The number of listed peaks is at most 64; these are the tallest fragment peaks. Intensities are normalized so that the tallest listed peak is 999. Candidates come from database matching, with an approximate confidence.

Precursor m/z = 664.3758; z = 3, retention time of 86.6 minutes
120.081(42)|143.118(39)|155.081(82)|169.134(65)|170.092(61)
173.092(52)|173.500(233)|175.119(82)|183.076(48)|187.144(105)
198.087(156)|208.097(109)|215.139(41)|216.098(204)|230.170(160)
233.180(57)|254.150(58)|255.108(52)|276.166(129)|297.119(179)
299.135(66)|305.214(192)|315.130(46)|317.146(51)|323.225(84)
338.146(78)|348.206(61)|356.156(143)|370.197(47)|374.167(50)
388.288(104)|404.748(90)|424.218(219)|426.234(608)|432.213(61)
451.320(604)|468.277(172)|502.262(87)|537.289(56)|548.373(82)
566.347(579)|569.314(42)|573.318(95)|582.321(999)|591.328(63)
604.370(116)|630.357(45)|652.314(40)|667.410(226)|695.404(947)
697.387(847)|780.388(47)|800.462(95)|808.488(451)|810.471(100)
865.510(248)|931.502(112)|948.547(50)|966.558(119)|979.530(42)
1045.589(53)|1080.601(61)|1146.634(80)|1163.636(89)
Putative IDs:
1. (+304.21)-YNILGTNTIMDK(+304.21) | secure, 99%
Elemental formula: C76[13C]14H149N17[15N]4O26S | Monoisotopic mass: 1990.1054 Da | Share of listed intensity explained: 61% | Cleavages seen: 11 of 11 | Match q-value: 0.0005 | Precursor neutral mass: 1990.106 Da
Peaks accounted for: 187.144 [int. TI-CO] | 198.087 [int. TN-H2O] | 215.139 [int. TI] | 216.098 [int. TN] | 299.135 [int. TNT-H2O] | 305.214 [cleaved tag] | 317.146 [int. TNT] | 374.167 [int. GTNT] | 451.320 [y1] | 468.277 [b1] | 566.347 [y2] | 582.321 [b2] | 667.410 [a3] | 695.404 [b3] | 697.387 [y3] | 808.488 [b4] | 810.471 [y4] | 865.510 [b5] | 948.547 [b6-H2O] | 966.558 [b6] | 1080.601 [b7] | 1163.636 [b8-H2O]

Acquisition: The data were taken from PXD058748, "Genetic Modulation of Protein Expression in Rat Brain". Sample organism: Rattus norvegicus. Experimental condition: material: whole brain. Enzyme used for proteolysis: trypsin. Acquisition: HCD on Orbitrap Fusion.